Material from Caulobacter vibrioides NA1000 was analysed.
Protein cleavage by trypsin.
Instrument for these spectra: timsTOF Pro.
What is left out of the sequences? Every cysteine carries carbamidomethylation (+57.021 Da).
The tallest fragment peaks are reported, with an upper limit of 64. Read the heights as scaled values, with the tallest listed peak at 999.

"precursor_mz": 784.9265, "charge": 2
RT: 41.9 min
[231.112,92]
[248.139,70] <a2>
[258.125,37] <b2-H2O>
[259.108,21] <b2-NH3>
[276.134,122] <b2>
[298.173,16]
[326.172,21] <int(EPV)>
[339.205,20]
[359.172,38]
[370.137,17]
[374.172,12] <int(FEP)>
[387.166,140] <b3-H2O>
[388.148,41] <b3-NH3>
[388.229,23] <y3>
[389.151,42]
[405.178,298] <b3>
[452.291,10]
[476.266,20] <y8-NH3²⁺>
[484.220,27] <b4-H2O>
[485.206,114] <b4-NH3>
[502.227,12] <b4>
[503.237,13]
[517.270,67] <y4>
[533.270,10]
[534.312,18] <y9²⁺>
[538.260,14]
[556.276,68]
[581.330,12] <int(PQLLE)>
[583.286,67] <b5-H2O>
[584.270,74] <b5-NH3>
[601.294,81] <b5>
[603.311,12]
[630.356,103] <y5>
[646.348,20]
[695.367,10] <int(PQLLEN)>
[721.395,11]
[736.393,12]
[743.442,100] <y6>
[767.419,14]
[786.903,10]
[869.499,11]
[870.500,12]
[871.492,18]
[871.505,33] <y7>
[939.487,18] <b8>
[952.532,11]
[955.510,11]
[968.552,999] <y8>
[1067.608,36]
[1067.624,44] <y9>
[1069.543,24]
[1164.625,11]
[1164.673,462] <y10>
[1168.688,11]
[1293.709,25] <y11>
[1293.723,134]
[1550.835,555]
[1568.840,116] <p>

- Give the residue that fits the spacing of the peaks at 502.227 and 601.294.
  For a gap of 99.067, the match is valine (V), with residue mass 99.068.

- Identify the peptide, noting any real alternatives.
  QFEPVPQLLENVR
Estimated probability: 99%

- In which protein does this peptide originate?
  Phosphoglucosamine mutase (glmM, B8GXK7), residues 370 to 382.

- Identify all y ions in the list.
  y3, y4, y5, y6, y7, y8, y9, y10 and y11.

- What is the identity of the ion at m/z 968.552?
  m/z 968.552 is y8: the last 8 residues (PQLLENVR), charge 1+.